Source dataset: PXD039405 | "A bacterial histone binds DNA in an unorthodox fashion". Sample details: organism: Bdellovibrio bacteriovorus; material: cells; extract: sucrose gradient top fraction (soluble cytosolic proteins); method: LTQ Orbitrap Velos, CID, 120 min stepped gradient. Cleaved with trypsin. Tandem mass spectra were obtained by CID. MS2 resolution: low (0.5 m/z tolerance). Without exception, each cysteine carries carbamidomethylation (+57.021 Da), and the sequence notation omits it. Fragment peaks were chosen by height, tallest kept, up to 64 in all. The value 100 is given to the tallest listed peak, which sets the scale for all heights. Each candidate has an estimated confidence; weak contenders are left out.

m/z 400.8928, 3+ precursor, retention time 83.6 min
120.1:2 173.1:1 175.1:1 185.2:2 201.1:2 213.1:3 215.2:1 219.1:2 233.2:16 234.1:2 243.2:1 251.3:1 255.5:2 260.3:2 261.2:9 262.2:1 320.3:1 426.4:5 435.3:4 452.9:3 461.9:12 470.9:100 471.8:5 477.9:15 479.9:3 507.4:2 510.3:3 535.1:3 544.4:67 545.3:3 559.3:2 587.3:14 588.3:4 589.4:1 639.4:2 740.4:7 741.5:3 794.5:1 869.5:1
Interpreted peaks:
  260.3 y2 +LK
  510.3 y4 +LH
  639.4 y5 +E
  740.4 y6 +T
  869.5 y7 +E
  435.3 y7^2
  470.9 y8^2 +A
  544.4 y9^2 +F
  261.2 b2 +IF
  426.4 y7-H2O^2
  461.9 y8-H2O^2
  233.2 a2
  120.1 imm(F)
  741.5 y6 M+1
Matches:
1) IFAETELHLK, probability 0.99
PTMs: none
Elemental formula: C56H89N13O16
Precursor mass error: +1.3 ppm
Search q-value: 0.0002
Protein's organism: Bdellovibrio bacteriovorus
Order not fixed by the main ion series: L7-H8, L9-K10